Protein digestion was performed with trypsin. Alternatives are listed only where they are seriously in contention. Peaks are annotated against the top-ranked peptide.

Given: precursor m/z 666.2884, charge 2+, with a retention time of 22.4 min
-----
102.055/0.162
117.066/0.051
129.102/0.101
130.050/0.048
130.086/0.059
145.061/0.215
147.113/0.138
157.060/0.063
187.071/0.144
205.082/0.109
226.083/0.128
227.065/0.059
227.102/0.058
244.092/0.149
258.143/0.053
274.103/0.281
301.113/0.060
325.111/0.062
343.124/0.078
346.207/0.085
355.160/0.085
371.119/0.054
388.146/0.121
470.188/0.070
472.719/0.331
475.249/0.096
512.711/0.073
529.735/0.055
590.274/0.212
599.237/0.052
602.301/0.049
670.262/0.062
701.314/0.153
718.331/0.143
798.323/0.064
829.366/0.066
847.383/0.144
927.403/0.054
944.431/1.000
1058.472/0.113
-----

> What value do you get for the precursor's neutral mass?
The calculation (m/z − 1.00728) × 2 returns 1330.562 Da.

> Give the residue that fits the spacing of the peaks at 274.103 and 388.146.
The observed gap, 114.043, agrees with the residue mass of asparagine (N), 114.043.

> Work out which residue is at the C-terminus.
Lysine, K.

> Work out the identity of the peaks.
147.113  y1 +K
346.207  y3 +AQ
475.249  y4 +E
590.274  y5 +D
718.331  y6 +Q
847.383  y7 +E
944.431  y8 +P
472.719  y8^2
1058.472  y9 +N
529.735  y9^2
145.061  b2 +SG
274.103  b3 +E
388.146  b4 +N
129.102  y1-H2O
130.086  y1-NH3
258.143  y2-NH3
701.314  y6-NH3
829.366  y7-H2O
927.403  y8-NH3
371.119  b4-NH3
117.066  a2
187.071  internal GE
226.083  internal EN-H2O
227.102  internal PE
244.092  internal EN
301.113  internal GEN
355.160  internal PEQ
470.188  internal ENPE
670.262  internal PEQDEA
102.055  immonium E

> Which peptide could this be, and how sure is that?
SGENPEQDEAQK, 99%

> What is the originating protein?
Sterol O-acyltransferase 1 (Soat1, Q61263), residues 10 to 21.